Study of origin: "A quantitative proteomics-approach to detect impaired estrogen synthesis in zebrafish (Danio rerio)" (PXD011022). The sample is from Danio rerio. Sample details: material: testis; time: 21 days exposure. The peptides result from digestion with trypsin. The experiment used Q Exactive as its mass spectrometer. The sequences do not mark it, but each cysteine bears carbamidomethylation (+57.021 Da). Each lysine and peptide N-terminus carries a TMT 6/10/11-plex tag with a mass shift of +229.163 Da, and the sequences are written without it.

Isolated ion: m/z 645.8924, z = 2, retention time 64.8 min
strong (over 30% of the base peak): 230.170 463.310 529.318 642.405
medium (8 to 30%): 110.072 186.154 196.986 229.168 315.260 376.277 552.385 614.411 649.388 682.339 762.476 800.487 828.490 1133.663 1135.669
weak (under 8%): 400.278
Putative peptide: LGELWSK
Confidence: 99%
Next best: none
Backbone bonds with an ion: 5 of 6; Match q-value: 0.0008; Protein match: High mobility group protein B2 (hmgb2b, Q66IB6); Protein positions: 131-137; Protein's organism: Danio rerio; Measured neutral mass: 1289.770 Da
What each peak is:
- 230.170: intact tag
- 529.318: b3
- 463.310: y2
- 642.405: b4
- 315.260: a1
- 376.277: y1
- 649.388: y3
- 762.476: y4
- 614.411: a4
- 828.490: b5
- 800.487: a5
- 400.278: b2